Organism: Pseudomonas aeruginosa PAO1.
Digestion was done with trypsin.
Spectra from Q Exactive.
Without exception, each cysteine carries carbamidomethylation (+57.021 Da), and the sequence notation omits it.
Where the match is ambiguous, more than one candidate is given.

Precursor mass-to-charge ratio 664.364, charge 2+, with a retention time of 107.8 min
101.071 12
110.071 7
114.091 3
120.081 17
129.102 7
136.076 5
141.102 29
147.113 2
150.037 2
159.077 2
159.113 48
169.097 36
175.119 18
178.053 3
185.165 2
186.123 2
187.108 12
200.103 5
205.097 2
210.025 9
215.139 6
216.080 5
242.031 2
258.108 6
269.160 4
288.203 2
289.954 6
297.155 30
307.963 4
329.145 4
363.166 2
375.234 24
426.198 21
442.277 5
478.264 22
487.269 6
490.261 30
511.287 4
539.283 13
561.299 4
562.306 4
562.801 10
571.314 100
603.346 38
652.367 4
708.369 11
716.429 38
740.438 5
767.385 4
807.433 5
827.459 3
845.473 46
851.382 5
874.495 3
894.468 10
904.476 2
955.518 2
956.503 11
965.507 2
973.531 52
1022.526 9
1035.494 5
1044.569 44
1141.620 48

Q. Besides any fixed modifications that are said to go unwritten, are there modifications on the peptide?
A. No, there is none to report.

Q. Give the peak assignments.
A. 175.119 y1; 288.203 y2; 375.234 y3; 490.261 y4; 603.346 y5; 716.429 y6; 845.473 y7; 973.531 y8; 487.269 y8 2+; 1044.569 y9; 1141.620 y10; 571.314 y10 2+; 187.108 b2; 827.459 y7-H2O; 955.518 y8-H2O; 956.503 y8-NH3; 478.264 y8-H2O 2+; 562.306 y10-H2O 2+; 562.801 y10-NH3 2+; 169.097 b2-H2O; 159.113 a2; 200.103 AQ internal; 258.108 QE internal; 297.155 PAQ internal; 329.145 AQE internal; 426.198 PAQE internal; 539.283 PAQEL internal; 652.367 PAQELI internal; 101.071 Imm-Q

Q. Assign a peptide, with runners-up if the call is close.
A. SVPAQELIDSIR
Chance of being right: 99%

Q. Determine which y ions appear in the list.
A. y1, y2, y3, y4, y5, y6, y7, y8, y9 and y10.